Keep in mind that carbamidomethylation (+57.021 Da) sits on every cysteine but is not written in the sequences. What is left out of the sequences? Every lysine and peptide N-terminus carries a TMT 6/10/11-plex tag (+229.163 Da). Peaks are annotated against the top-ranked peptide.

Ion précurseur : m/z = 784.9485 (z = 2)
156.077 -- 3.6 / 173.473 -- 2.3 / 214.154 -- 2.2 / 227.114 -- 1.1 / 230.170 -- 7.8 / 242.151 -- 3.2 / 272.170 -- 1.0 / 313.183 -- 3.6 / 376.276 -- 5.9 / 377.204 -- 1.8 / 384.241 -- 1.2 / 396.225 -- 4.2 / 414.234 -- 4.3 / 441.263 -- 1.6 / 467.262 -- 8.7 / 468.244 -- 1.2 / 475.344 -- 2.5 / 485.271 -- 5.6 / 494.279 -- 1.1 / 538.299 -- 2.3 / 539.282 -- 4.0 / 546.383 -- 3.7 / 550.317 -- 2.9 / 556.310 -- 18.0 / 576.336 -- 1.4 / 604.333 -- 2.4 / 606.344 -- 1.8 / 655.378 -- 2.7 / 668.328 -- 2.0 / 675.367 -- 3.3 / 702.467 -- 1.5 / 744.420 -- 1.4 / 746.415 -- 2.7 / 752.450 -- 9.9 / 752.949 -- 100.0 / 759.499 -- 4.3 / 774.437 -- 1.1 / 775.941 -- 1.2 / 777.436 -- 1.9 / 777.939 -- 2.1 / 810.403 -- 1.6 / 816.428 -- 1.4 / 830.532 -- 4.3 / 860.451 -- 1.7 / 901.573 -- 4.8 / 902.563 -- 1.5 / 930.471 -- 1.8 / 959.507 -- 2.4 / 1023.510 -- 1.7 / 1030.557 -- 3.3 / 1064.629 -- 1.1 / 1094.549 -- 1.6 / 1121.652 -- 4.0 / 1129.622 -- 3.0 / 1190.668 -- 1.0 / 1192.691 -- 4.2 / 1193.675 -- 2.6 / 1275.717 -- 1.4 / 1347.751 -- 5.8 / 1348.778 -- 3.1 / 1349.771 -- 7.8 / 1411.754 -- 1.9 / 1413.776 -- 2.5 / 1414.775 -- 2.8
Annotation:
230.170 → tag ion
376.276 → y_1
377.204 → b_1
441.263 → b_3-CH4SO
475.344 → y_2
546.383 → y_3
604.333 → b_4-CH4SO
668.328 → b_4
675.367 → b_5-CH4SO
702.467 → y_5
752.949 → p-CH4SO(2+)
759.499 → y_6
775.941 → p-H2O(2+)
810.403 → b_6
830.532 → y_7
860.451 → b_8-CH4SO
901.573 → y_8
1023.510 → b_9
1030.557 → b_10-CH4SO
1064.629 → y_9
1094.549 → b_10
1121.652 → y_10
1129.622 → b_11-CH4SO
1192.691 → y_11
Candidate: M(ox)AGYAAGGVAVK, 99%
Chemical formula: C64[13C]8H119N15[15N]2O19S; Theoretical neutral mass: 1567.8798 Da; Share of listed intensity explained: 56%; Cleavages seen: 10 of 11; From protein: SRCR domain-containing protein (CHLRE_04g230536v5, A0A2K3DUW9); Location: 712-723; Observed mass: 1567.882 Da; Residues the ladder does not order: G8-V9

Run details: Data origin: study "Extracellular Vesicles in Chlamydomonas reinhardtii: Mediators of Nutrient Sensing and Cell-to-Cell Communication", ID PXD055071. The sample analysed here came from Chlamydomonas reinhardtii. Cells grown in TAP or nitrogen-free TAP under continuous light at 25 °C; extracellular vesicles isolated from culture medium and proteins analysed by LC-MS/MS on an Orbitrap Fusion. Conditions of this sample: material: extracellular vesicles from culture medium. The digesting enzyme was trypsin. Precursors were fragmented using HCD; instrument: Orbitrap Fusion.